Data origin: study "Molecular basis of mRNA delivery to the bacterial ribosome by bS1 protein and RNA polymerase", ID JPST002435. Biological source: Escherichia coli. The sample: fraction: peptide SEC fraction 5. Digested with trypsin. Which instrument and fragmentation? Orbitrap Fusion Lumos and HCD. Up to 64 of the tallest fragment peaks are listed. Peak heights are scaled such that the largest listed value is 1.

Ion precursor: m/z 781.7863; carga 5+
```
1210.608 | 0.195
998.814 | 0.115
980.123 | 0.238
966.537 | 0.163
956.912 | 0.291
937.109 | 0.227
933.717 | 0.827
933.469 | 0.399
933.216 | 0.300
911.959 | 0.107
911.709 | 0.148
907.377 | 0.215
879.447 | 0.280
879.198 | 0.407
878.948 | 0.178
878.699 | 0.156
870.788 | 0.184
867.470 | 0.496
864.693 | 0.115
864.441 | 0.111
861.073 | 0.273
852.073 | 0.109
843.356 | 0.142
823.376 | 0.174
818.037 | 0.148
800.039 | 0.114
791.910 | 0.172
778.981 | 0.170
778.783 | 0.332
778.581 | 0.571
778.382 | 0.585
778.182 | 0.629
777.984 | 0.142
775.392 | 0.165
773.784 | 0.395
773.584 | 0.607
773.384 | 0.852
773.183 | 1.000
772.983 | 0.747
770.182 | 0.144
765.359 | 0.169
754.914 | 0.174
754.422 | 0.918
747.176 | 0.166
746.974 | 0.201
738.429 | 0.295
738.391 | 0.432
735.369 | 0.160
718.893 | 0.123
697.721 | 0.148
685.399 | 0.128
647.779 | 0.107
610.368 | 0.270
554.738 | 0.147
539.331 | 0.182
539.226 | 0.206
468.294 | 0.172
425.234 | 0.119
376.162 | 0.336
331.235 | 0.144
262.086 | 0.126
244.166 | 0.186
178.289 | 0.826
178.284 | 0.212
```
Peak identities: none
Candidates: unassigned
Observed mass: 3903.895 Da